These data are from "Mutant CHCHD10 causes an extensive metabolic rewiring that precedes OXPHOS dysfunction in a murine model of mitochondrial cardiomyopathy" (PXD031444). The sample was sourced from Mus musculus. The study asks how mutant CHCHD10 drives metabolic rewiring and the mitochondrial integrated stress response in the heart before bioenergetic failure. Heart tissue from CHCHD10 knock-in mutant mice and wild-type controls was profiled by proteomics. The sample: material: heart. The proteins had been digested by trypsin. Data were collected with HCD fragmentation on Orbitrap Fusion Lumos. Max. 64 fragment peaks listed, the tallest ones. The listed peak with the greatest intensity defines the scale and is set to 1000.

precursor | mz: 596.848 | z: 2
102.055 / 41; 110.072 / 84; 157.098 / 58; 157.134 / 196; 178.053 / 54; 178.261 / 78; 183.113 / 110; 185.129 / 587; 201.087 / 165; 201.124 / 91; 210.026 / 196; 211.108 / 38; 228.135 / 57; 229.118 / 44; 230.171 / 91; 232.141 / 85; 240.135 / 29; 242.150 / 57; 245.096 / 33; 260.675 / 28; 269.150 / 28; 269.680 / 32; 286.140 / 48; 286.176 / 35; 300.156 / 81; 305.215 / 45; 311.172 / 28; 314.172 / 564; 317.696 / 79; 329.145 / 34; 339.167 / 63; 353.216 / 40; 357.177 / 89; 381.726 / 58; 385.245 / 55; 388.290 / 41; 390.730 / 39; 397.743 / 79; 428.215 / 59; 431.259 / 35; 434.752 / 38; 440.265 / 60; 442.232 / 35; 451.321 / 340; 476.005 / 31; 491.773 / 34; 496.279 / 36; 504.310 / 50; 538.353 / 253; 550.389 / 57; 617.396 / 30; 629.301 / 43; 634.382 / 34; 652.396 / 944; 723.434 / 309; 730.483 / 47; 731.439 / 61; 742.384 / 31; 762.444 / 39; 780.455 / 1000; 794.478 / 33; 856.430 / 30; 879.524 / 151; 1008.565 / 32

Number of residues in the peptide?
Length: 10 residues.

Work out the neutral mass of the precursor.
Result 1191.681 Da; calc: (m/z − 1.00728) × 2.

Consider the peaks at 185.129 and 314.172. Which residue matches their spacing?
Difference 129.043, in line with glutamate (E) (residue mass 129.043).

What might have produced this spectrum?
IAEVGAGGSK[+304.2071] (prob. 99%)

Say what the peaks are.
780.455 y6; 652.396 y4; 185.129 b2; 314.172 b3; 451.321 y1; 723.434 y5; 538.353 y2; 157.134 a2; 201.087 int. AE; 879.524 y7; 201.124 int. EV-CO; 357.177 int. AEVG; 300.156 int. AEV; 440.265 y7++; 157.098 int. VG; 381.726 y6-H2O++; 228.135 int. VGA; 286.140 int. EVG; 305.215 intact tag; 229.118 int. EV; 102.055 Imm-E; 353.216 y5-H2O++; 390.730 y6++; 762.444 y6-H2O; 211.108 int. EV-H2O; 496.279 y8-NH3++; 286.176 a3; 431.259 y7-H2O++; 634.382 y4-H2O; 1008.565 y8

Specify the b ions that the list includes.
b2 and b3.

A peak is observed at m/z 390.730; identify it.
The ion y6++ accounts for m/z 390.730: the last 6 residues (GAGGSK), charge 2+.

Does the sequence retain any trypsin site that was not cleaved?
None present.